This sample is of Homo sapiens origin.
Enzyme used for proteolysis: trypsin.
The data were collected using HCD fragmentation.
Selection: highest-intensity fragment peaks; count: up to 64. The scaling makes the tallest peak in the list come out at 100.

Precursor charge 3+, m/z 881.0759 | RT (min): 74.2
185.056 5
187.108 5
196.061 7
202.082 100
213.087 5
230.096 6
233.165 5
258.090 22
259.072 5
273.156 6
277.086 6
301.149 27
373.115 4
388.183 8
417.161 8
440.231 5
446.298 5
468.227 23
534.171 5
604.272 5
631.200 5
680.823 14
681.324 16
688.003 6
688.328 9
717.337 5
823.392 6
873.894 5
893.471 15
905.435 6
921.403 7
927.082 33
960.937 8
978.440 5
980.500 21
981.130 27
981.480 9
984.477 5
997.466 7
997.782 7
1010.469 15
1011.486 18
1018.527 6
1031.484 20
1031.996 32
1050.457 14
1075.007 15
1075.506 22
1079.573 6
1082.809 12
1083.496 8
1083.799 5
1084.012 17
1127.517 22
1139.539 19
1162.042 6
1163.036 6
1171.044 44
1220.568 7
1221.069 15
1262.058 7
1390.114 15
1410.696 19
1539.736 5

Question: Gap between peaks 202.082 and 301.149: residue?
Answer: The spacing comes out at 99.067. That corresponds to valine (V), residue mass 99.068.

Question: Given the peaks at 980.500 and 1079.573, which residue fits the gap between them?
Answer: With a residue mass of 99.068, valine (V) matches the gap of 99.073.

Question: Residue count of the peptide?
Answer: The peptide is 24 residues long.

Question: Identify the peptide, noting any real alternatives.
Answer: SNVSSFVDEHEPSM(ox)VSSSC(cam)ISVIK
Probability correct: 99%

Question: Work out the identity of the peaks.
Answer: 446.298: y4+ | 893.471: y8+ | 980.500: y9+ | 1079.573: y10+ | 1410.696: y13+ | 1539.736: y14+ | 960.937: y17++ | 1010.469: y18++ | 1084.012: y19++ | 1127.517: y20++ | 1171.044: y21++ | 1220.568: y22++ | 202.082: b2+ | 301.149: b3+ | 388.183: b4+ | 1075.007: y19-H2O++ | 1075.506: y19-NH3++ | 1162.042: y21-H2O++ | 185.056: b2-NH3+ | 604.272: b6-H2O+ | 273.156: a3+ | 187.108: VS internal | 1221.069: y22++ M+1

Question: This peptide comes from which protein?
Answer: Nuclear factor interleukin-3-regulated protein (NFIL3, Q16649), residues 157 to 180.